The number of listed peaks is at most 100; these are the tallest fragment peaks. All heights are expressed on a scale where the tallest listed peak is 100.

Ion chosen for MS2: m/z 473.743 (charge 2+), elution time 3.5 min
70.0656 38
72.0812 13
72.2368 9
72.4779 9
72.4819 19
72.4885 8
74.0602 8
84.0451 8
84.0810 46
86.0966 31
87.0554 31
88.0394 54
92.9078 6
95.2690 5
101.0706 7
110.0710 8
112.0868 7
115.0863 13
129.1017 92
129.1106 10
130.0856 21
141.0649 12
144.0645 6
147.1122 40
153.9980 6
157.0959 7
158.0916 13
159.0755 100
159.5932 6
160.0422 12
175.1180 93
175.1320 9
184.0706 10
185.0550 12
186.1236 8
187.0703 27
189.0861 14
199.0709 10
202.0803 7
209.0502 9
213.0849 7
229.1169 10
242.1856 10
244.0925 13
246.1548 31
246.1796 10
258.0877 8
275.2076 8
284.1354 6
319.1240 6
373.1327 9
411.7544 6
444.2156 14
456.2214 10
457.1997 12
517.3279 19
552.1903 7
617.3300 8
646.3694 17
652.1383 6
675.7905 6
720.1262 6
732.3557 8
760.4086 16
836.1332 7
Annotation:
* 147.1122 = y1 +K
* 275.2076 = y2 +K
* 517.3279 = y4 +EL
* 646.3694 = y5 +E
* 760.4086 = y6 +N
* 187.0703 = b2 +DA
* 129.1017 = y1-H2O
* 130.0856 = y1-NH3
* 88.0394 = a1
* 159.0755 = a2
* 373.1327 = internal NEE
* 84.0451 = imm E-H2O
* 84.0810 = imm K-NH3
* 86.0966 = imm L/I
* 87.0554 = imm N
Likeliest peptide: DANEELKK 98%
Elemental formula: C39H67N11O16 | Monoisotopic mass: 945.4767 Da | Explained intensity: 47% | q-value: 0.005 | Protein match: Ribosome-recycling factor (frr, A0A0K2GB51) | Taxon: Nitrospira moscoviensis | Observed mass: 945.471 Da | Stretches of unproven order: D1-A2, E5-L6

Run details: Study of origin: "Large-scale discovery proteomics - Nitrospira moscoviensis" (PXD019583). The sample material stems from Nitrospira moscoviensis. Recorded for this sample: run type: fraction series; strain: M-1; genome: NZ_CP011801.1; material: cells; medium: NOB mineral salts medium with nitrite; setting: membrane bioreactor, steady state; extract: soluble protein fraction, high pH reversed-phase fractionated; fraction: high pH fraction 1. Enzymatic digestion was performed using trypsin. Run on Q Exactive.